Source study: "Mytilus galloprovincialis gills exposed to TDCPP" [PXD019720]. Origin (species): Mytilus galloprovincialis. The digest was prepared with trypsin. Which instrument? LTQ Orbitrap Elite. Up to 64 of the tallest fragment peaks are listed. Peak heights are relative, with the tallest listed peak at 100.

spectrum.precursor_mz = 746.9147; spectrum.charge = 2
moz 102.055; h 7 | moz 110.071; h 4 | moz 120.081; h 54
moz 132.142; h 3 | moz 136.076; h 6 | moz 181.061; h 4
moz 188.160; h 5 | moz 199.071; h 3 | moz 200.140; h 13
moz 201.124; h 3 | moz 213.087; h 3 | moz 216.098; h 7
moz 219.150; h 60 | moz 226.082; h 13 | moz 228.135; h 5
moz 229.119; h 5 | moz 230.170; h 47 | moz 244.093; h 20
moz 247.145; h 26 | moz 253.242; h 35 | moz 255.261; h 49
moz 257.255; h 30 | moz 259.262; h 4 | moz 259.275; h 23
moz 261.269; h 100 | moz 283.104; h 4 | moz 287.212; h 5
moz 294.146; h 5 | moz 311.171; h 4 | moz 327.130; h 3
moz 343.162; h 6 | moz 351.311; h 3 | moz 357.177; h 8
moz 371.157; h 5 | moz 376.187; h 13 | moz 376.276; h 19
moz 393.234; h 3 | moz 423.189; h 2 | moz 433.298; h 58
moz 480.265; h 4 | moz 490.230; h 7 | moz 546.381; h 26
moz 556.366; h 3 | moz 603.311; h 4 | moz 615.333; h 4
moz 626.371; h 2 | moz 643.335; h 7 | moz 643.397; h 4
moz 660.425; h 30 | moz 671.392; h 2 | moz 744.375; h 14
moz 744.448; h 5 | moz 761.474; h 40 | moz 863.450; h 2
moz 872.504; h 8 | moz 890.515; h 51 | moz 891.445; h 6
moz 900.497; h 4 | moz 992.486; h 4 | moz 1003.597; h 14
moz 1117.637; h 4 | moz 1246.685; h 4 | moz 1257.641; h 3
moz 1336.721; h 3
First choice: FVENIETNLGK[TMT6plex] (firm)
Mods: a TMT 6/10/11-plex tag on K11; Formula: C64[13C]4H110N15[15N]O21; Calculated monoisotopic mass: 1491.8136 Da; Error: +0.8 ppm; Share of listed intensity explained: 61%; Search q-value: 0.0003; Measured neutral mass: 1491.815 Da
Marked peaks: 219.150 a2, 433.298 y2, 120.081 imm(F), 890.515 y6, 230.170 intact tag, 761.474 y5, 660.425 y4, 247.145 b2, 546.381 y3, 244.093 internal-EN, 376.276 y1, 1003.597 y7, 376.187 b3, 200.140 internal-NI-CO, 226.082 internal-EN-H2O, 872.504 y6-H2O, 357.177 internal-ENI, 102.055 imm(E), 490.230 b4, 216.098 internal-TN, 343.162 internal-VEN, 744.448 y5-NH3, 229.119 internal-VE, 228.135 internal-NI, 1117.637 y8, 643.397 y4-NH3, 1246.685 y9, 615.333 y9-NH3(2+), 603.311 b5, 201.124 internal-VE-CO